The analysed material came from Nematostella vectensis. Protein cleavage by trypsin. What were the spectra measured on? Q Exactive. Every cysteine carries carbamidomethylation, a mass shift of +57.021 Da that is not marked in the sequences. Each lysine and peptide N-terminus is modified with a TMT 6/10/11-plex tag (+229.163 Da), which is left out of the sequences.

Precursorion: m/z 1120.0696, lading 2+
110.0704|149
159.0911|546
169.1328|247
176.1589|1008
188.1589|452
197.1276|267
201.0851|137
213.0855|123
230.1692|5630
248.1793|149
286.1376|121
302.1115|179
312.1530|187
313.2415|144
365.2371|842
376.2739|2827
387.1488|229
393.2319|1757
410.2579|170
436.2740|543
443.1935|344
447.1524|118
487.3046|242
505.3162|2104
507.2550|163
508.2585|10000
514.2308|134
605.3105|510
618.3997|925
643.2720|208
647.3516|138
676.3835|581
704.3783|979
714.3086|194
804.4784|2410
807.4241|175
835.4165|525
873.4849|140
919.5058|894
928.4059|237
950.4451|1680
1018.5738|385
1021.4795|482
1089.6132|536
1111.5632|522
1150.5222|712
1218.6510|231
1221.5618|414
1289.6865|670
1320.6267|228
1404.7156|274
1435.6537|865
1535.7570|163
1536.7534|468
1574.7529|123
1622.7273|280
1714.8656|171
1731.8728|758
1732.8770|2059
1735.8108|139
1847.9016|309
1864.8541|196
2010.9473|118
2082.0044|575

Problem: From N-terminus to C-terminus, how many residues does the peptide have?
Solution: 15 amino acid residues.

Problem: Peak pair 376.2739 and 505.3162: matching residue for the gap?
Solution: Gap 129.0423: glutamate (E), residue mass 129.0426.

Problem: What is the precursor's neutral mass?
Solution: 2238.125 Da; that is (m/z − 1.00728) times 2.

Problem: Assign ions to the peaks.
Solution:
y1 +K: 376.2739
y2 +E: 505.3162
y3 +I: 618.3997
y4 +W: 804.4784
y5 +D: 919.5058
y6 +V: 1018.5738
y7 +A: 1089.6132
y8 +E: 1218.6510
y9 +A: 1289.6865
y10 +D: 1404.7156
y11 +M: 1535.7570
y13 +PV: 1731.8728
b1 +Y: 393.2319
b2 +D: 508.2585
b3 +P: 605.3105
b4 +V: 704.3783
b5 +M: 835.4165
b6 +D: 950.4451
b7 +A: 1021.4795
b8 +E: 1150.5222
b9 +A: 1221.5618
b10 +V: 1320.6267
b11 +D: 1435.6537
y2-H2O: 487.3046
a1: 365.2371
a4: 676.3835
a5: 807.4241
precursor-NH3(2+): 1111.5632
int(PV-CO): 169.1328
int(PV): 197.1276
int(AE): 201.0851
int(DP): 213.0855
int(AVD): 286.1376
int(DW): 302.1115
int(DPV): 312.1530
int(DAEA): 387.1488
int(DPVM): 443.1935
int(MDAE): 447.1524
int(PVMDA): 514.2308
int(PVMDAE): 643.2720
immonium W: 159.0911
tag ion: 230.1692

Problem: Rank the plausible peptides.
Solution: {"YDPVMDAEAVDWIEK": "secure"}